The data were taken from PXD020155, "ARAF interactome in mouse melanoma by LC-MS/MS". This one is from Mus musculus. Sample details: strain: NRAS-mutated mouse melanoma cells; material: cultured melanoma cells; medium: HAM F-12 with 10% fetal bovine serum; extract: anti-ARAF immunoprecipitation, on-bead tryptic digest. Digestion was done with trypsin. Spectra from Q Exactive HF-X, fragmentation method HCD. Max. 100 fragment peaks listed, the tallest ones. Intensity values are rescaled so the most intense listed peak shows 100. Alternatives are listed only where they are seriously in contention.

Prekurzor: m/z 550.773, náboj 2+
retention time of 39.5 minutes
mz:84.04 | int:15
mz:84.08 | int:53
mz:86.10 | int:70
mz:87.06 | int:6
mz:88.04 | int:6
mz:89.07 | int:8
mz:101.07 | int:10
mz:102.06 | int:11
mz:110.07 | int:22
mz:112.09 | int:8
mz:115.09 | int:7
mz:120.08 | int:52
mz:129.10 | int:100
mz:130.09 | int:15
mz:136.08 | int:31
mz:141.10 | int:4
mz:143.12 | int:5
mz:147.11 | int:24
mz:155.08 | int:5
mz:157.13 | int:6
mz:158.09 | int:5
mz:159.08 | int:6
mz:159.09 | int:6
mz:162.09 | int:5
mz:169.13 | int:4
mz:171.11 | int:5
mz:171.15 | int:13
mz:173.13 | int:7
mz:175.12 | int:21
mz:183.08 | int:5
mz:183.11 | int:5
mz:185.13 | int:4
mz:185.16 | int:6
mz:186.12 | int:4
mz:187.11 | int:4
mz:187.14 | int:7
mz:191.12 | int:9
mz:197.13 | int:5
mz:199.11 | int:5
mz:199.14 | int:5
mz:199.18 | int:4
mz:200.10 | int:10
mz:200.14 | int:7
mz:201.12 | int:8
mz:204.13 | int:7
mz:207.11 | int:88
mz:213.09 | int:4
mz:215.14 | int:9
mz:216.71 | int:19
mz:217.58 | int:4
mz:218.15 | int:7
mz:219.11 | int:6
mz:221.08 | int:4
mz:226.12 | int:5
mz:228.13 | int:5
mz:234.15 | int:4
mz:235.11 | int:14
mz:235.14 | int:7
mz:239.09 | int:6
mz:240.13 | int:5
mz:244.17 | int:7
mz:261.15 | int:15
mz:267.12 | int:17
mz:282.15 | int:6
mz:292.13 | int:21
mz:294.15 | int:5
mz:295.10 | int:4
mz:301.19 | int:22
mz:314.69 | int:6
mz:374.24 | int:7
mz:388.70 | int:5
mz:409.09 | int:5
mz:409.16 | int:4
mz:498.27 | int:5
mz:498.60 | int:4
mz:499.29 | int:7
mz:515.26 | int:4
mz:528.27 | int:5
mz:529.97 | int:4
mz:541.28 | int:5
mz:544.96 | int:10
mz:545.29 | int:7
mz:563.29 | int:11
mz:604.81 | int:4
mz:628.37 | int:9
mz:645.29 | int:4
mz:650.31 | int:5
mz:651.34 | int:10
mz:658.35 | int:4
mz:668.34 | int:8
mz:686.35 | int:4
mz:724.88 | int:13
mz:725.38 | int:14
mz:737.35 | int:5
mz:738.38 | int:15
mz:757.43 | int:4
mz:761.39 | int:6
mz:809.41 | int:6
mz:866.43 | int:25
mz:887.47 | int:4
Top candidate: SFGASGGYIGGK 0.99
PTMs: none; Formula: C49H73N13O16; Matched intensity: 50%; Backbone bonds with an ion: 8 of 11; Measured neutral mass: 1099.531 Da; Order not fixed by the main ion series: S1-F2, G6-Y8
Explained peaks: 84.08 = imm K-NH3, 86.10 = imm L/I, 120.08 = imm F, 129.10 = y1-H2O, 130.09 = y1-NH3, 136.08 = imm Y, 147.11 = y1, 186.12 = y2-H2O, 187.11 = y2-NH3, 204.13 = y2, 207.11 = a2, 228.13 = internal IGG, 235.11 = b2, 261.15 = y3, 292.13 = b3, 374.24 = y4, 651.34 = y7, 738.38 = y8, 809.41 = y9, 866.43 = y10